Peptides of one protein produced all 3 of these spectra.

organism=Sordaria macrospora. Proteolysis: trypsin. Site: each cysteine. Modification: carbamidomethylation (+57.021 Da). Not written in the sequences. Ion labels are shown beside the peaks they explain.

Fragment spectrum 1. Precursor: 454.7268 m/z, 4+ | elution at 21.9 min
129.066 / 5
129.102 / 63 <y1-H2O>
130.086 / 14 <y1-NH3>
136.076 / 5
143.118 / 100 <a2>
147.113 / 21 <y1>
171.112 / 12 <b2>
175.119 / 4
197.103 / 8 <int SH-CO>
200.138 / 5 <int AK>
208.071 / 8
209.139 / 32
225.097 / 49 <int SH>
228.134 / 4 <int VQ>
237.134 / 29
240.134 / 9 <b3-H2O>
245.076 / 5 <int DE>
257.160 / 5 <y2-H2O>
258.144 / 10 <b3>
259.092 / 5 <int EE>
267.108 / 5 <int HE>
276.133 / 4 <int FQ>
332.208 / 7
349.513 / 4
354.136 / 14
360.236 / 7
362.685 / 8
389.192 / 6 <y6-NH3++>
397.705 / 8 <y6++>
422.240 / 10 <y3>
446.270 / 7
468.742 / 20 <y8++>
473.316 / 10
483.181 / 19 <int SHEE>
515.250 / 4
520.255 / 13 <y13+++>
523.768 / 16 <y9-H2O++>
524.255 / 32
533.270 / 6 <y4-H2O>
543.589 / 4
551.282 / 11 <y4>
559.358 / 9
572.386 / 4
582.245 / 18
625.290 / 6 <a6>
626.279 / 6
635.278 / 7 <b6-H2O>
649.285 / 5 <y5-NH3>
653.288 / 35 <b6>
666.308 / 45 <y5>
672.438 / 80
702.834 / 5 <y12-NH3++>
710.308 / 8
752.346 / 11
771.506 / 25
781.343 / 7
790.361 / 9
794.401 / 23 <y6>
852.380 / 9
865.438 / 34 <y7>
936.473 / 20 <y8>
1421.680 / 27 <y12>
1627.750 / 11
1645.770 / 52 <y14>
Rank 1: GLSHEEVQAAKDEFQK
How sure: almost certain, 99%
Probably co-isolated: HVLILASR (2+, m/z 454.79): 175.119 y1, 237.134 b2, 446.270 y4, 559.358 y5, 672.438 y6, 771.506 y7

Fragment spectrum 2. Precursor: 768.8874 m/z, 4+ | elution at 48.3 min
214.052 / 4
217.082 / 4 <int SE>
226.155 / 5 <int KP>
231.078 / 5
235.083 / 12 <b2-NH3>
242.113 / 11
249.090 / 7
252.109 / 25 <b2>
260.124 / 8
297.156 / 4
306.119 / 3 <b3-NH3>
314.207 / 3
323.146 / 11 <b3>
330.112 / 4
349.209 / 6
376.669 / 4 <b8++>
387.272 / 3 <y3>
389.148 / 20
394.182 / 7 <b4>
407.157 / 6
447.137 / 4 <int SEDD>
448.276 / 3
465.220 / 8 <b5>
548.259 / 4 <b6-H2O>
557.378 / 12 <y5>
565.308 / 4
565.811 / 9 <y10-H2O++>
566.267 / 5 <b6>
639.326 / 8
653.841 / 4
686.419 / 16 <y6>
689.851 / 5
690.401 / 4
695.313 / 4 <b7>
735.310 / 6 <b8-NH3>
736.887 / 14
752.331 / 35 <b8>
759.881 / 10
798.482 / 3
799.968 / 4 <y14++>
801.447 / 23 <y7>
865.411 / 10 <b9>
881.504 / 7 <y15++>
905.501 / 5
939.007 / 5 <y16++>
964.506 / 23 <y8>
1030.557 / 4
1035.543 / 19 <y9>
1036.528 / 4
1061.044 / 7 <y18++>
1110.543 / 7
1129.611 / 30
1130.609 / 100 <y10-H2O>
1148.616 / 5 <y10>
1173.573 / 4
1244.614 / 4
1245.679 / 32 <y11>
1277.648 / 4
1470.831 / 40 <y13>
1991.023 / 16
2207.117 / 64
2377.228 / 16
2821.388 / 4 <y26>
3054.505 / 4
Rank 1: NHAAATEGISEDDYKPKPLAYDEGLVIR
How sure: almost certain, 99%

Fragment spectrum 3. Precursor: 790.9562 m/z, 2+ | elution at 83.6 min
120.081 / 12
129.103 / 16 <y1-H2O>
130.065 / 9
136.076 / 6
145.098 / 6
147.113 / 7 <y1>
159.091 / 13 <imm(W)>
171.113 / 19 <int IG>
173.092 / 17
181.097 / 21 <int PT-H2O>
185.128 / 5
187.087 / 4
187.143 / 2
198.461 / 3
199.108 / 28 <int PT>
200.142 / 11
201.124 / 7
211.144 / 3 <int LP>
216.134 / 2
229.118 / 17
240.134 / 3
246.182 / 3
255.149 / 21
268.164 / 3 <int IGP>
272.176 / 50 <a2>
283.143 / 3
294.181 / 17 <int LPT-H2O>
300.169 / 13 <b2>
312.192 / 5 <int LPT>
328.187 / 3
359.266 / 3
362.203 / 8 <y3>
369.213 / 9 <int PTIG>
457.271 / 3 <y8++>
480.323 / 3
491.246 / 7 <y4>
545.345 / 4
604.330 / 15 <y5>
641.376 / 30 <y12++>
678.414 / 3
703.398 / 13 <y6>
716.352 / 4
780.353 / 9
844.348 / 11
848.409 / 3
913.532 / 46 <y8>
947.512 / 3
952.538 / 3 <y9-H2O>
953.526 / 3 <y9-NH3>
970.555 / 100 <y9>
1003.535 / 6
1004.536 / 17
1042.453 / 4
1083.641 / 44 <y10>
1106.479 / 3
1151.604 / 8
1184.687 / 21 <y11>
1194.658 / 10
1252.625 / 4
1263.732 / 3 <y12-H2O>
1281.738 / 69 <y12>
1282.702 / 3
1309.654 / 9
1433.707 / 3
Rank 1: WLPTIGPIVLENTK
How sure: almost certain, 99%

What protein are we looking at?
Histone deacetylase interacting domain-containing protein (SMACR_05784, A0A8S8ZG17).

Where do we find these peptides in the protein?
WLPTIGPIVLENTK (1102-1115), NHAAATEGISEDDYKPKPLAYDEGLVIR (1370-1397), GLSHEEVQAAKDEFQK (1459-1474).

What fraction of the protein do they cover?
The peptides cover 58 of the 1500 residues, i.e. 4%.